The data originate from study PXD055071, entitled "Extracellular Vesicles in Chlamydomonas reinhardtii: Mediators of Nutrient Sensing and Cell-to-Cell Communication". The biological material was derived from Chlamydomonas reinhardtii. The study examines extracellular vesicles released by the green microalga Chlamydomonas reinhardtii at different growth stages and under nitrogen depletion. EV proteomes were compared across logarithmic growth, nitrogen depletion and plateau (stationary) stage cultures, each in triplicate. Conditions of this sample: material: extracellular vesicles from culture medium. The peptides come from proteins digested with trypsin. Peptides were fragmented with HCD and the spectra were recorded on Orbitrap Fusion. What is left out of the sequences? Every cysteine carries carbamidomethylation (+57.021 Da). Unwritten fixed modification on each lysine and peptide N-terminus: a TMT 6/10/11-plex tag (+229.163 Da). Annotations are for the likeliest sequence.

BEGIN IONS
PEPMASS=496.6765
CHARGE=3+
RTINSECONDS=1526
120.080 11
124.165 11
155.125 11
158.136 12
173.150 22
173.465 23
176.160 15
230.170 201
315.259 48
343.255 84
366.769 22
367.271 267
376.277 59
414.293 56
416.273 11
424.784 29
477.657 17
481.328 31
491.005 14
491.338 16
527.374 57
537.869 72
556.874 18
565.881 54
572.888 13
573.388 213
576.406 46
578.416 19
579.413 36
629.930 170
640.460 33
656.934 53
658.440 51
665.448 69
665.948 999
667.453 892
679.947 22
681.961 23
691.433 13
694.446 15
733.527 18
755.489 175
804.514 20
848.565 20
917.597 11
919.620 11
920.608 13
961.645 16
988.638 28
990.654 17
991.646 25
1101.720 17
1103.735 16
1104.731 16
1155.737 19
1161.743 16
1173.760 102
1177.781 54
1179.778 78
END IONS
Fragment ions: 230.170 (whole tag), 315.259 (a1+), 343.255 (b1+), 367.271 (y2++), 376.277 (y1+), 414.293 (b2+), 416.273 (y3-NH3++), 424.784 (y3++), 481.328 (y4++), 491.005 (precursor-NH3+++), 491.338 (precursor-NH3+++ isotope), 527.374 (b3+), 537.869 (y5++), 556.874 (b6++), 573.388 (y6++), 640.460 (b4+), 755.489 (b5+), 848.565 (y3+), 961.645 (y4+)
Rank 1: LALLDKK
Confidence: 99%
Chemical formula: C61[13C]12H129N12[15N]3O16 | Calculated mass: 1487.0055 Da | Precursor error: +1.4 ppm | Share of listed intensity explained: 32% | Bond coverage: 6 of 6